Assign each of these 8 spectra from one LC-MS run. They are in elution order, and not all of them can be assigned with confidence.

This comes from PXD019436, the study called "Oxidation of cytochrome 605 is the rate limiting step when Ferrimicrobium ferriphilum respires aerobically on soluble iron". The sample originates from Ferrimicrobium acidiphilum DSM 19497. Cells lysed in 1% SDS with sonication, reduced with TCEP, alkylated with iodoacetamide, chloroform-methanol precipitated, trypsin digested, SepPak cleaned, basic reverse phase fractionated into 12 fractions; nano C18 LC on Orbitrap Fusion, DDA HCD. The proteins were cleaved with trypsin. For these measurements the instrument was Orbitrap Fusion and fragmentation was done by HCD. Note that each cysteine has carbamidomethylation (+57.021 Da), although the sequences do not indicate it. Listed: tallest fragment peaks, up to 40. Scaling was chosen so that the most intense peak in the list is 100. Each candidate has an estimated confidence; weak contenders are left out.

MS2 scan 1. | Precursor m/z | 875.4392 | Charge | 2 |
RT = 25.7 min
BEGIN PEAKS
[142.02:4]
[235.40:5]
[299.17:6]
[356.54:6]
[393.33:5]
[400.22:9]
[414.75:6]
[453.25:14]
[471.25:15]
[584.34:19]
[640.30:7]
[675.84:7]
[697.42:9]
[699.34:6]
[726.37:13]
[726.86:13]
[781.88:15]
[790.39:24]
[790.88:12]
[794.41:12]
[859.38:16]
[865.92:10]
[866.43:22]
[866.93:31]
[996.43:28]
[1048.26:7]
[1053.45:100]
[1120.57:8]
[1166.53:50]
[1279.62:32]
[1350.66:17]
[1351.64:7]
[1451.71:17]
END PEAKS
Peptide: AVQTALIGHCELQGN(-17.03)R (50%); or AVQTALIGHCELQ(-17.03)GNR (20%)
Localization is not certain.
Marked peaks for the leading candidate:
1053.45	y9
1166.53	y10
1279.62	y11
866.93	p-NH3²⁺
996.43	y8
790.39	y14²⁺
866.43	p-H2O²⁺
584.34	b6
1350.66	y12
1451.71	y13
859.38	y7
781.88	y14-NH3²⁺
471.25	b5
453.25	b5-H2O
726.37	y13²⁺
697.42	b7
400.22	b4
675.84	y12²⁺
640.30	y11²⁺
699.34	y6
299.17	b3

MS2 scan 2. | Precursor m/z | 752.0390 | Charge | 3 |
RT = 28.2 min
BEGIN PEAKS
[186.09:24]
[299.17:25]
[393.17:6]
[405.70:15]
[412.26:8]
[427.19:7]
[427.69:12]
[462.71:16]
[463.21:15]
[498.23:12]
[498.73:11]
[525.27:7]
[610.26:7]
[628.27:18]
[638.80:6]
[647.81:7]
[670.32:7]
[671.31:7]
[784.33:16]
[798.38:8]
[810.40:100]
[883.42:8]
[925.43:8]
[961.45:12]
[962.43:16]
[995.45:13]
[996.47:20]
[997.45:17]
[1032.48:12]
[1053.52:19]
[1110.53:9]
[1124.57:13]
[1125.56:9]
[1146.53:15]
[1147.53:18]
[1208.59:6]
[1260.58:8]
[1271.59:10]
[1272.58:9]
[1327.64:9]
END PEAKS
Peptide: GQILTAN(+0.98)GQVM(+15.99)AGSVPSTSQYK (85%)
Modifications: deamidation on N7 and oxidation on M11
Protein: Penicillin-binding protein A (pbpA, A0A0D8FUB7)
Residues: 53-74
Marked peaks:
810.40	y7
299.17	b3
186.09	b2
1053.52	y10
405.70	y7²⁺
1124.57	y11
1271.59	y12
1327.64	b14-H2O
412.26	b4
525.27	y4

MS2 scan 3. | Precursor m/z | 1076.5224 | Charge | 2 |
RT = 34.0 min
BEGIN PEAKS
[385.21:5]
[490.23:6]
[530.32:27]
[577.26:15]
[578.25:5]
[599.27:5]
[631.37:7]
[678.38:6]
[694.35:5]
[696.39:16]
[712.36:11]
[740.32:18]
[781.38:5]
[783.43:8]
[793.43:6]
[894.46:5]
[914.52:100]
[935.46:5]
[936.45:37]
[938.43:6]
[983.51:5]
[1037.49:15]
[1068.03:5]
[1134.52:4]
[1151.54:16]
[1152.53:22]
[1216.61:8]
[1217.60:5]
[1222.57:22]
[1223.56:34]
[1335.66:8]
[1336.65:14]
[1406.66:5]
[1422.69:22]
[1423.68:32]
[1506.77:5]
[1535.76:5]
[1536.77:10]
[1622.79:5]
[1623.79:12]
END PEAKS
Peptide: AELN(+0.98)TSLSLANTPVYSNNN(+0.98)K (35%); or AELN(+0.98)TSLSLANTPVYSNN(+0.98)NK (25%); or AELN(+0.98)TSLSLANTPVYSN(+0.98)NNK (20%)
Localization is not certain.
Protein: Periplasmic oligopeptide-binding protein (oppA, A0A0D8FXN5)
Residues: 106-125
Marked peaks for the leading candidate:
936.45	y8
1423.68	y13 M+1
1422.69	y13
1222.57	y11
740.32	y6
1151.54	y10
1037.49	y9
577.26	y5
712.36	b7-H2O
1335.66	y12
1216.61	b12
490.23	y4
1622.79	y15
1535.76	y14
599.27	b6-H2O
983.51	b10-H2O
1134.52	y10-NH3

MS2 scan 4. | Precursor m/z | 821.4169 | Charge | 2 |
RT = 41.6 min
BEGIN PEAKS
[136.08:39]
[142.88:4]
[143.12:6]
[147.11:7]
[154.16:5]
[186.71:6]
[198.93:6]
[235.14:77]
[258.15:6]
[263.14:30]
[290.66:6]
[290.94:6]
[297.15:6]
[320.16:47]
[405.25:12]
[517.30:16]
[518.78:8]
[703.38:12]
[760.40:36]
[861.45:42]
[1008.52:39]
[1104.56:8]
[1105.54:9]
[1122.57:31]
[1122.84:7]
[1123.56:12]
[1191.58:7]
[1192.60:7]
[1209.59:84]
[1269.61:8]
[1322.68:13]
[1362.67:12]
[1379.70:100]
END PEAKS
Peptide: YVGLSNFTGWQLQ(+0.98)K (65%); or YVGLSNFTGWQ(+0.98)LQK (35%)
Localization is not certain.
Protein: L-glyceraldehyde 3-phosphate reductase (gpr4, A0A0D8FRD9)
Residues: 150-163
Marked peaks for the leading candidate:
1379.70	y12
1209.59	y10
235.14	a2
320.16	b3
861.45	y7
1008.52	y8
136.08	imm. Y
760.40	y6
1122.57	y9
263.14	b2
517.30	y4
1322.68	y11
703.38	y5
1362.67	y12-NH3
1105.54	y9-NH3
1104.56	y9-H2O
1191.58	y10-H2O
147.11	y1
258.15	y2-H2O

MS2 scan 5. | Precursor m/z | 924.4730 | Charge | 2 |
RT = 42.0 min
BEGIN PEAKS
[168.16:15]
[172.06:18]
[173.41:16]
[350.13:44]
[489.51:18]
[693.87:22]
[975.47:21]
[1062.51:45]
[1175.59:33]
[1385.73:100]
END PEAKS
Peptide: YGQ(+0.98)IPLLSQ(+0.98)QIEEATR (50%); or YGQ(+0.98)IPLLSQQ(+0.98)IEEATR (35%)
Localization is not certain.
Protein: Chaperone protein ClpB (clpB, A0A0D8FVV8)
Residues: 491-506
Marked peaks for the leading candidate:
1385.73	y12
1062.51	y9
350.13	b3
1175.59	y10
975.47	y8

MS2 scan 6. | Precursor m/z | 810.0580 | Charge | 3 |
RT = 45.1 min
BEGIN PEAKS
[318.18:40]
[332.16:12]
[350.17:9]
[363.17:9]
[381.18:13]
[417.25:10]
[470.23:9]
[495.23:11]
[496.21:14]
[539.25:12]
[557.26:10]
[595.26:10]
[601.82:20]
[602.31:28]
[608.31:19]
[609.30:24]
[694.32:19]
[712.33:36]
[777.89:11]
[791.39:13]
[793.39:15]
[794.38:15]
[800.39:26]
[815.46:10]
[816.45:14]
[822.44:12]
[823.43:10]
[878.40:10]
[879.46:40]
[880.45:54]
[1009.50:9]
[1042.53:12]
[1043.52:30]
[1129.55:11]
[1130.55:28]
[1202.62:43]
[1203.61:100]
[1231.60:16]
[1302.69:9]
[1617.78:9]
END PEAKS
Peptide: VSYYQAVPTSTTSYGTIIN(+0.98)SM(+15.99)K (95%)
Modifications: deamidation on N19 and oxidation on M21
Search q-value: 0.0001
Protein: Leucine-specific-binding protein (livK, A0A0D8FQH3)
Residues: 216-237
Marked peaks:
880.45	y8
712.33	b6
1043.52	y9
1130.55	y10
800.39	y15-H2O²⁺
609.30	y5
694.32	b6-H2O
1231.60	y11
794.38	b7-NH3
793.39	b7-H2O
816.45	y8-CH4SO
496.21	y4
381.18	y3
332.16	b3-H2O
495.23	b4-H2O
823.43	y7
557.26	y10-NH3²⁺
1009.50	b9
350.17	b3
1617.78	y15
363.17	y3-H2O

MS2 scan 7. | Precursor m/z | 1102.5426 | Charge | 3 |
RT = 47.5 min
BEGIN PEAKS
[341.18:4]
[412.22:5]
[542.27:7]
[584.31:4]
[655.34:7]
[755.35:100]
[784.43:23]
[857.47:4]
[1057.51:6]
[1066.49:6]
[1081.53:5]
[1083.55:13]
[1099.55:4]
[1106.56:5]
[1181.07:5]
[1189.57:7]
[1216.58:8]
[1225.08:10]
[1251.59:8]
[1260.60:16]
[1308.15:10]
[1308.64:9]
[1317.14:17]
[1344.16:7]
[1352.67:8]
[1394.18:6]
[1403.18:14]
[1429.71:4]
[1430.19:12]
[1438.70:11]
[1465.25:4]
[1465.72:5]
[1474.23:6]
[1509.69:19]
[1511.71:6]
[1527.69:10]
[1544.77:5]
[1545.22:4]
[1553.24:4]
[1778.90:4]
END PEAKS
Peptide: SLSAAATAIAAFVGFTEVAP(+15.99)TDDPSDPEGTKPR (35%)
Marked peaks:
755.35	y14-H2O²⁺
784.43	y7
1509.69	y14-H2O
1317.14	y25²⁺
1260.60	y24²⁺
1403.18	y27²⁺
1083.55	y10
1430.19	y28-NH3²⁺
1438.70	y28²⁺
1527.69	y14
1225.08	y23²⁺
1308.64	y25-NH3²⁺
1216.58	y23-NH3²⁺
1251.59	y24-H2O²⁺
1352.67	y26²⁺
542.27	y10²⁺
655.34	b8-H2O
1344.16	y26-NH3²⁺
1189.57	y22²⁺
1474.23	y29²⁺
1066.49	y20²⁺
1394.18	y27-H2O²⁺
412.22	b5-H2O
857.47	b10
341.18	b4-H2O
1429.71	y28-H2O²⁺
584.31	b7-H2O

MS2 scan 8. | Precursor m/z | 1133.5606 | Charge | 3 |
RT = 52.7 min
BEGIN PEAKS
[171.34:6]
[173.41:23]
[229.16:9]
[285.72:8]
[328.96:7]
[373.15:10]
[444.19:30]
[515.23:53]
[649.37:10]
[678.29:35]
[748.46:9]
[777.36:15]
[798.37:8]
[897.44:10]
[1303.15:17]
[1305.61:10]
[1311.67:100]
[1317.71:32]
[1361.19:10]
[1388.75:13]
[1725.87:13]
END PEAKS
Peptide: (+27.99)-SAWAAYVPGAFPDNVVSYSAPNASTVVFQLNK (40%)
Marked peaks:
1311.67	y25²⁺
515.23	b5
678.29	b6
1317.71	y12
444.19	b4
1303.15	y25-NH3²⁺
777.36	b7
1725.87	y16
1388.75	y13
1361.19	y26²⁺
373.15	b3
649.37	y5